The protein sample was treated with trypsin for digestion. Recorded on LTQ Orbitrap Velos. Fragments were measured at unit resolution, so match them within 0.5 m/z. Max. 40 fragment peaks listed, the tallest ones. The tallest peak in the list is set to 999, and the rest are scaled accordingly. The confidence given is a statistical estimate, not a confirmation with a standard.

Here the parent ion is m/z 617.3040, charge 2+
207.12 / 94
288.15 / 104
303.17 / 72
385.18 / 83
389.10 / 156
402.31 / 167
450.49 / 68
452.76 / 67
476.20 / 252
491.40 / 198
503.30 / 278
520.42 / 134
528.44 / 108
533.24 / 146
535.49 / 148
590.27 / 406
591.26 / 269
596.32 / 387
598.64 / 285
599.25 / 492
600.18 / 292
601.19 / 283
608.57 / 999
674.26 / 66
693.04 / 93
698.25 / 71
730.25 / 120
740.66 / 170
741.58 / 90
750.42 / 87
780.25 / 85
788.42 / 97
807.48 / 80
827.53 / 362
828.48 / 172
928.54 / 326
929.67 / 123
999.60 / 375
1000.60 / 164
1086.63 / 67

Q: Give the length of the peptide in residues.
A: Its length is 11 residues.

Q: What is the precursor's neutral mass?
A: (m/z − 1.00728) × 2 = 1232.593 Da.

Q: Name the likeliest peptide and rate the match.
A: FSATSTYSELK
Match confidence: confident

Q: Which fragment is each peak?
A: 740.66 [y6], 827.53 [y7], 928.54 [y8], 999.60 [y9], 1086.63 [y10], 288.15 [b3-H2O], 207.12 [a2], 389.10 [y3 or b4-H2O], 476.20 [y4 or b5-H2O], 608.57 [precursor-H2O++], 741.58 [y6 M+1], 828.48 [y7 M+1], 929.67 [y8 M+1], 1000.60 [y9 M+1]

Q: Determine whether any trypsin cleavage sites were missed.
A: It has none.

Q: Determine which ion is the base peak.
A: The ion precursor-H2O++ gives the peak at m/z 608.57; it corresponds to the whole peptide after loss of water.

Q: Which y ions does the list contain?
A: y6, y7, y8, y9 and y10.